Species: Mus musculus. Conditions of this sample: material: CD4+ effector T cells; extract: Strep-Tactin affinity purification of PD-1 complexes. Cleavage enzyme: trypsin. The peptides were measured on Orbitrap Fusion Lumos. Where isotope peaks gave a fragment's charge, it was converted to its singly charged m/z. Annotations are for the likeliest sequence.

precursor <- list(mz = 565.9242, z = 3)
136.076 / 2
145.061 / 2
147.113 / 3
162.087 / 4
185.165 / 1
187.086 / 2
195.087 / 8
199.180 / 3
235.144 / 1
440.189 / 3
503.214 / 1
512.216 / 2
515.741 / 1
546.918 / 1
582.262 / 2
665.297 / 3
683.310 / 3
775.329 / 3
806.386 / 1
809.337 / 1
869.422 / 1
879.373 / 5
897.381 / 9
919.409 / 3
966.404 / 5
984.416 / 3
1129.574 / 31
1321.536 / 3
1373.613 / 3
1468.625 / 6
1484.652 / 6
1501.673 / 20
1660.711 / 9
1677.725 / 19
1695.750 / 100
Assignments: imm. Y at 136.076, y1 at 147.113, b2 at 195.087, y9++ at 515.741, y14+++ at 546.918, b14++ at 775.329, b12 at 1321.536, y12 at 1373.613, y13-NH3 at 1484.652, y13 at 1501.673, p at 1695.750
Top candidate: GHQDVEAAQAEYVEK + a sodium ion in place of a proton (+21.982 Da) (site open) (40%)